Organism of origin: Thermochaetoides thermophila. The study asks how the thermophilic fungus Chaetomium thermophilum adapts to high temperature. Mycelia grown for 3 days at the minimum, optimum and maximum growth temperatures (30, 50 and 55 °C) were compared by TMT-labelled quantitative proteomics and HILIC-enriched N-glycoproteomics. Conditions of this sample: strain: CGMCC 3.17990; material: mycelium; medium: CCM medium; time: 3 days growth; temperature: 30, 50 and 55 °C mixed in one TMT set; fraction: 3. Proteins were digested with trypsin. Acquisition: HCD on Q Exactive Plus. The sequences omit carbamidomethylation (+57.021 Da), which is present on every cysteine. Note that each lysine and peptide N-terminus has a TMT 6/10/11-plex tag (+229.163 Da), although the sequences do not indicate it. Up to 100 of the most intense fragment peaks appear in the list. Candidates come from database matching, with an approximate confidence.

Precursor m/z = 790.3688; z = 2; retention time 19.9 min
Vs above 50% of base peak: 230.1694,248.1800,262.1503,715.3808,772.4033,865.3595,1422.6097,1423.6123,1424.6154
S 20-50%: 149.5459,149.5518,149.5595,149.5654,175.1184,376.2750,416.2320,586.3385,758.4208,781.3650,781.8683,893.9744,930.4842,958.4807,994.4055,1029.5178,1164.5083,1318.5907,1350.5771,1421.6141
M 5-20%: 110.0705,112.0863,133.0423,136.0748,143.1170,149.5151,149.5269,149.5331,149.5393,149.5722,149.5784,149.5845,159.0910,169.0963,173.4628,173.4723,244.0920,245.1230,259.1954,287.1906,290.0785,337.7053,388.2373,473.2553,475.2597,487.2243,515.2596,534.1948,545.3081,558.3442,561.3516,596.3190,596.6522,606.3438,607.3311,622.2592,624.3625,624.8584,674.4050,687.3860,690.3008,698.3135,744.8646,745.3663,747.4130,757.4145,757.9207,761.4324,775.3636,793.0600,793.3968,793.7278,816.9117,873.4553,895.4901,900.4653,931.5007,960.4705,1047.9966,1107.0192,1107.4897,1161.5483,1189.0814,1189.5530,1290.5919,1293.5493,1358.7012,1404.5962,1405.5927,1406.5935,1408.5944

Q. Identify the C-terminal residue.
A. R, arginine.

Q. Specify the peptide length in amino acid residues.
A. It contains 12 residues.

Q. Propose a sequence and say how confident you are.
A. GEGIEGWACESR (99%)

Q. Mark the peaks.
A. 112.0863: imm R-NH3 | 133.0423: imm C(cam) | 159.0910: imm W | 175.1184: y1 | 230.1694: whole tag | 245.1230: y2-NH3 | 259.1954: a1 | 262.1503: y2 | 287.1906: b1 | 388.2373: a2 | 416.2320: b2 | 473.2553: b3 | 534.1948: y4-NH3 | 558.3442: a4 | 586.3385: b4 | 622.2592: y5 | 687.3860: a5 | 715.3808: b5 | 772.4033: b6 | 781.3650: precursor-H2O 2+ | 781.8683: precursor-H2O 2+ isotope | 865.3595: y7 | 930.4842: a7 | 958.4807: b7 | 994.4055: y8 | 1029.5178: b8 | 1107.4897: y9 | 1161.5483: a9 | 1164.5083: y10 | 1189.5530: b9 | 1290.5919: a10 | 1293.5493: y11 | 1318.5907: b10

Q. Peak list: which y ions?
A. y1, y2, y5, y7, y8, y9, y10 and y11.

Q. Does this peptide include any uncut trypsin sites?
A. None present.

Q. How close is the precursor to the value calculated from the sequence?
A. The calculated m/z is 790.3722, so the error is -4.4 ppm.